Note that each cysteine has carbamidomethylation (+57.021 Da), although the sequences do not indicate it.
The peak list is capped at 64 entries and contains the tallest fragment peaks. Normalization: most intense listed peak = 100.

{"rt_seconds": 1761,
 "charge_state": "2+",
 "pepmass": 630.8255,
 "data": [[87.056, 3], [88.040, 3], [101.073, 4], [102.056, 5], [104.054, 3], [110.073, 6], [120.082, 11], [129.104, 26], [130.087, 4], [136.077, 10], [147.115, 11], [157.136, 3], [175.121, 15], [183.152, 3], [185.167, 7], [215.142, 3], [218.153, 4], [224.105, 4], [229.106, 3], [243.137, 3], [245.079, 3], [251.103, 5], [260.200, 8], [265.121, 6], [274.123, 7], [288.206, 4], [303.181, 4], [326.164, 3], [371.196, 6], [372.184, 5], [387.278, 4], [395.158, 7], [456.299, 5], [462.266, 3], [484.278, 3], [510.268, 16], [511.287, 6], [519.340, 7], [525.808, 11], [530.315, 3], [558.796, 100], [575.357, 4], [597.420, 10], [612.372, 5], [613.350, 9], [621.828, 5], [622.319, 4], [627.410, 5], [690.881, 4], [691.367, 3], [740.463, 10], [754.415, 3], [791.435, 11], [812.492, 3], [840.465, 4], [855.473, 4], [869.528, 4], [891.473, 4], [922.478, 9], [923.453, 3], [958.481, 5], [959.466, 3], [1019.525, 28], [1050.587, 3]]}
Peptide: GSPPMSEITSVR (secure)
PTMs: none; Formula: C52H89N15O19S; Calculated monoisotopic mass: 1259.6180 Da; Error: +14.6 ppm; Cleavages seen: 6 of 11; From protein: Protocadherin Fat 1 (FAT1, Q14517); Position in protein: 1643-1654; Organism: Homo sapiens; Observed mass: 1259.636 Da; Order not fixed by the main ion series: G1-S2, S6-E7, I8-V11
Assignments:
Imm-E	102.06
Imm-M	104.05
y1	175.12
b3-H2O	224.11
y9^2	510.27
y10^2	558.80
y5	575.36
y7	791.44
y8	922.48
y9	1019.53

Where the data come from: The origin of the sample is Homo sapiens. Sample details: strain: HK-2; material: cells. Proteins were cut into peptides with trypsin. Instrument and fragmentation method: Q Exactive, HCD.